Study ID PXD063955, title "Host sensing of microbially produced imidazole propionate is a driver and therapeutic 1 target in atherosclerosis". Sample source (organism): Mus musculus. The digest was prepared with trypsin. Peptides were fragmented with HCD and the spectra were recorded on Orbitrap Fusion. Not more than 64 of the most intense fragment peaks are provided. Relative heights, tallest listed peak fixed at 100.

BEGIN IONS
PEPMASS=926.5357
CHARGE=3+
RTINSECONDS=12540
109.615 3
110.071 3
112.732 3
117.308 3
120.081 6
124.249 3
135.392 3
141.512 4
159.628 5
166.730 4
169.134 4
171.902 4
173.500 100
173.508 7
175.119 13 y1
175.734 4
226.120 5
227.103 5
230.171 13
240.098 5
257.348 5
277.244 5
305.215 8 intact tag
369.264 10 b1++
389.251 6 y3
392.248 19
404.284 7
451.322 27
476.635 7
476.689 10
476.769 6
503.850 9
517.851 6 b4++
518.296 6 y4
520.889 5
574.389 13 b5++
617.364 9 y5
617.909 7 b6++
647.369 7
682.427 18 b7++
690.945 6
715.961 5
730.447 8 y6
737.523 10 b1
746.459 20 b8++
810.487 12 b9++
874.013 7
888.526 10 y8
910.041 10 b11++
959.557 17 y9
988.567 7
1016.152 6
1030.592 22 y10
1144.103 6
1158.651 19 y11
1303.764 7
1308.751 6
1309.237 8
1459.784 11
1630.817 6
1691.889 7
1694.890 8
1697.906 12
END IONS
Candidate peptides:
#1 [TMTpro]-K[TMTpro]PSLLSEQQQAASALVETIR [high]
Modified residues: a TMTpro tag on the N-terminus and a TMTpro tag on K1
Molecular formula: C109[13C]14H211N29[15N]4O38
Calculated mass: 2776.5944 Da
Precursor mass error: -3.3 ppm
Bond coverage: 15 of 19
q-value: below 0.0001
Precursor neutral mass: 2776.585 Da
Order taken from the database: P2-L4, S13-A14, T18-I19